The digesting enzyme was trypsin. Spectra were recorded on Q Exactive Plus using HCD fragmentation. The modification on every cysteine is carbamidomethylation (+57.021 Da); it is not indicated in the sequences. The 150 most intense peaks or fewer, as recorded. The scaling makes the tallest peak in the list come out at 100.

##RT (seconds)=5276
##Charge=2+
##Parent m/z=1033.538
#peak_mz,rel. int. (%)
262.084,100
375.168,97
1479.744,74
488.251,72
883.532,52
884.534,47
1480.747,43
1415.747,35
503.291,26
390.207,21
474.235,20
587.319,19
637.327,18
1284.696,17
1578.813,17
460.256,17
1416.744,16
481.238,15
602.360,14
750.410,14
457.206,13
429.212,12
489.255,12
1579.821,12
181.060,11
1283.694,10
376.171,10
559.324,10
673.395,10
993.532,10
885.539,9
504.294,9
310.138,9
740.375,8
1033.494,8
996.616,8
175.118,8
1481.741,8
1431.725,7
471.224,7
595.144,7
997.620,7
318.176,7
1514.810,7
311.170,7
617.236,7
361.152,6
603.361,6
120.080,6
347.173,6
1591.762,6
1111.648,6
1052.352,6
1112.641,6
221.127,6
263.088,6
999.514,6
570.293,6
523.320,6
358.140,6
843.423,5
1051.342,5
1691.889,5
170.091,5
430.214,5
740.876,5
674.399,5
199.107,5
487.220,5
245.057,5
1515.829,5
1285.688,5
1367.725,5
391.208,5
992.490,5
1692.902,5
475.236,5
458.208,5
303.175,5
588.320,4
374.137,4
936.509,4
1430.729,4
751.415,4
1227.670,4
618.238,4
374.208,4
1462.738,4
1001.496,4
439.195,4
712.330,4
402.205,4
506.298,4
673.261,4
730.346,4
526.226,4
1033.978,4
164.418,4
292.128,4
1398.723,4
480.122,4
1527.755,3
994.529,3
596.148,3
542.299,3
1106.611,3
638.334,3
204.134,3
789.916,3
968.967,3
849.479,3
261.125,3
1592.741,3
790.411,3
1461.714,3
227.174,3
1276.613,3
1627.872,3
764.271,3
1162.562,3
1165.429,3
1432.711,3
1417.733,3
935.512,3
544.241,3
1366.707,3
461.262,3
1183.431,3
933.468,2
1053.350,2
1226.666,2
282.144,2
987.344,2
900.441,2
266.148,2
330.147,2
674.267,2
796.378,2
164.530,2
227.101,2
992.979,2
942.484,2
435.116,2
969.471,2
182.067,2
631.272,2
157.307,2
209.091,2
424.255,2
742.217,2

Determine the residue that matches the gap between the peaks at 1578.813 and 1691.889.
They sit 113.076 apart, and that matches leucine or isoleucine (L/I) (residue mass 113.084).

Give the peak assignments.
{"199.107": "internal PE-CO", "204.134": "y2", "209.091": "internal PE-H2O", "227.101": "internal PE", "227.174": "internal II", "245.057": "b2-NH3", "261.125": "internal M[+15.9949]I", "262.084": "b2", "263.088": "b2 13C", "311.170": "b3-CH4SO", "318.176": "y3", "347.173": "a3", "358.140": "b3-NH3", "374.137": "internal PEM[+15.9949]", "374.208": "internal M[+15.9949]II", "375.168": "b3", "376.171": "b3 13C", "424.255": "b4-CH4SO", "460.256": "a4", "461.262": "a4 13C", "471.224": "b4-NH3", "481.238": "y4", "487.220": "internal PEM[+15.9949]I", "488.251": "b4", "489.255": "b4 13C", "523.320": "b5-CH4SO", "544.241": "internal PEM[+15.9949]IG", "559.324": "a5", "570.293": "b5-NH3", "587.319": "b5", "588.320": "b5 13C", "631.272": "internal PEM[+15.9949]IGS", "637.327": "y6", "638.334": "y6 13C", "740.375": "y14++", "740.876": "y14++ 13C", "750.410": "y7", "751.415": "y7 13C", "789.916": "y15++", "790.411": "y15++ 13C", "849.479": "y8", "936.509": "y9", "993.532": "y10", "994.529": "y10 13C", "1106.611": "y11", "1415.747": "y14-CH4SO", "1416.744": "y14-CH4SO 13C", "1479.744": "y14", "1480.747": "y14 13C", "1481.741": "y14 13C2", "1514.810": "y15-CH4SO", "1578.813": "y15", "1579.821": "y15 13C", "1691.889": "y16", "1692.902": "y16 13C"}

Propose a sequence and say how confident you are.
NM[+15.9949]IIVPEM[+15.9949]IGSVIGVYNGK - 0.99

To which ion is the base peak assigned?
m/z: 262.084 | Ion: b2 | Description: the first 2 residues (NM), charge 1+